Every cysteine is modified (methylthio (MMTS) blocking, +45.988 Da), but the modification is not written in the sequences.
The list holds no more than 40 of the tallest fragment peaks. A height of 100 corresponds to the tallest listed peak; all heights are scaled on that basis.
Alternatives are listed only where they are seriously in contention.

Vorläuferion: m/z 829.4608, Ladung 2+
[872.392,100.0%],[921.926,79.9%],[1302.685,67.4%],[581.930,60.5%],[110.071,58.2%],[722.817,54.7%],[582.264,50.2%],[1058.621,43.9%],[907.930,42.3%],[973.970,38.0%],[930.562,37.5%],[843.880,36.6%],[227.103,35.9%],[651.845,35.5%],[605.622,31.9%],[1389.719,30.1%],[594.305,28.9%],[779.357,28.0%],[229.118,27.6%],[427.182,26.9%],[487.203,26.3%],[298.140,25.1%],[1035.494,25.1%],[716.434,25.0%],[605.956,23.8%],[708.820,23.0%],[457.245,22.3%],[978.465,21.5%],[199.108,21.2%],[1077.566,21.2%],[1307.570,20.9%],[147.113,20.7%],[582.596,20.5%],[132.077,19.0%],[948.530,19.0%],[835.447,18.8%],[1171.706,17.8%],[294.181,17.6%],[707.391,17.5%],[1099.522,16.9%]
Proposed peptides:
#1 VEEEIQTLSQVLAAK: 90%
Calculated monoisotopic mass: 1656.8934 Da; Precursor mass error: +8.2 ppm; Bond coverage: 6 of 14; Taxon: Rattus norvegicus; Measured neutral mass: 1656.907 Da
Peak identities:
[872.392,100.0%] unassigned,[921.926,79.9%] unassigned,[1302.685,67.4%] unassigned,[581.930,60.5%] unassigned,[110.071,58.2%] unassigned,[722.817,54.7%] unassigned,[582.264,50.2%] unassigned,[1058.621,43.9%] y10,[907.930,42.3%] unassigned,[973.970,38.0%] unassigned,[930.562,37.5%] y9,[843.880,36.6%] unassigned,[227.103,35.9%] unassigned,[651.845,35.5%] unassigned,[605.622,31.9%] unassigned,[1389.719,30.1%] unassigned,[594.305,28.9%] unassigned,[779.357,28.0%] unassigned,[229.118,27.6%] b2,[427.182,26.9%] unassigned,[487.203,26.3%] b4,[298.140,25.1%] unassigned,[1035.494,25.1%] unassigned,[716.434,25.0%] y7,[605.956,23.8%] unassigned,[708.820,23.0%] unassigned,[457.245,22.3%] unassigned,[978.465,21.5%] unassigned,[199.108,21.2%] unassigned,[1077.566,21.2%] unassigned,[1307.570,20.9%] unassigned,[147.113,20.7%] y1,[582.596,20.5%] unassigned,[132.077,19.0%] unassigned,[948.530,19.0%] unassigned,[835.447,18.8%] unassigned,[1171.706,17.8%] y11,[294.181,17.6%] unassigned,[707.391,17.5%] unassigned,[1099.522,16.9%] unassigned

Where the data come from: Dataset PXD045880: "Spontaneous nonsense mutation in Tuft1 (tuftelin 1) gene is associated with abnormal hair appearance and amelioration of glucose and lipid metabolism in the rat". The biological material was derived from Rattus norvegicus. Experimental condition: strain: BXH6 recombinant inbred; material: liver; genotype: wild type. Peptides were produced with trypsin as the protease. Fragmentation: HCD; instrument: Orbitrap Exploris 480.